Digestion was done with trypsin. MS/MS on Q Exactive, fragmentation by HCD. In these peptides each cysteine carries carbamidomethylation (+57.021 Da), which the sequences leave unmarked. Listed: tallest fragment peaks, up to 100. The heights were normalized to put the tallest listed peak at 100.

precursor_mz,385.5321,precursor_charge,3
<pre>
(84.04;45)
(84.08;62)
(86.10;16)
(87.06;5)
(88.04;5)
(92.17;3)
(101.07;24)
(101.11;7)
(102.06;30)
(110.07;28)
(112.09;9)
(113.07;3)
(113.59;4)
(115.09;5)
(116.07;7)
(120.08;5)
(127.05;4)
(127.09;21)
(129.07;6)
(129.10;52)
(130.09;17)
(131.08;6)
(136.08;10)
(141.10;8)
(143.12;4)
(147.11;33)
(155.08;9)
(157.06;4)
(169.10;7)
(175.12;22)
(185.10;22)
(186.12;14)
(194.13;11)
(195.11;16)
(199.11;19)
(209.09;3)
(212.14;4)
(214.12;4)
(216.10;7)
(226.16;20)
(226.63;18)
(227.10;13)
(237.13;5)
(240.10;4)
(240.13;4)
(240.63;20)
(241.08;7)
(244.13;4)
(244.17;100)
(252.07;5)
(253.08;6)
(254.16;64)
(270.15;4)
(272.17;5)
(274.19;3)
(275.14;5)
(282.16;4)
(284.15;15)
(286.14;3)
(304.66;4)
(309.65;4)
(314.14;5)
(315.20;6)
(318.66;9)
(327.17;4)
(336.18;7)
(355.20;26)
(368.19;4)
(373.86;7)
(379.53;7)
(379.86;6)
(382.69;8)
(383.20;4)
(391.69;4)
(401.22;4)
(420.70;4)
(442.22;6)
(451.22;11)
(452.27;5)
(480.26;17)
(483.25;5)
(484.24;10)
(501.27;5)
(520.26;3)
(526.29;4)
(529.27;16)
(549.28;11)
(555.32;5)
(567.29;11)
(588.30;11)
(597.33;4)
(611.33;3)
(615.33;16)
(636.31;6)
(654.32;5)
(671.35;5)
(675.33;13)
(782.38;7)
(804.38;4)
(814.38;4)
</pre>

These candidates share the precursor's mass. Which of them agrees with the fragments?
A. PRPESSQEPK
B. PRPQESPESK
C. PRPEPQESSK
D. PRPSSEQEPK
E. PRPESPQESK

PRPESSQEPK, choice A. In terms of matched b and y ions, the counts are 16 for A, 6 for B, 8 for C, 10 for D and 11 for E.

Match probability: 0.99
Peak annotations: 84.04: imm. E-18, 84.08: imm. K-17, 101.07: imm. Q, 101.11: imm. K, 102.06: imm. E, 112.09: imm. R-17, 129.10: y1-18, 130.09: y1-17, 147.11: y1, 226.16: y2-18, 237.13: b2-17, 240.63: b4^2, 244.17: y2, 254.16: b2, 275.14: b5-18^2, 284.15: b5^2, 286.14: y5-17^2, 314.14: int(PES), 318.66: b6-18^2, 355.20: y3-18, 379.53: p-18^3, 379.86: p-17^3, 382.69: b7-18^2, 391.69: b7^2, 442.22: y8-18^2, 451.22: y8^2, 452.27: a4, 480.26: b4, 483.25: y4-18, 484.24: y4-17, 501.27: y4, 520.26: y9-18^2, 529.27: y9^2, 549.28: b5-18, 567.29: b5, 588.30: y5, 636.31: b6-18, 654.32: b6, 675.33: y6, 782.38: b7, 804.38: y7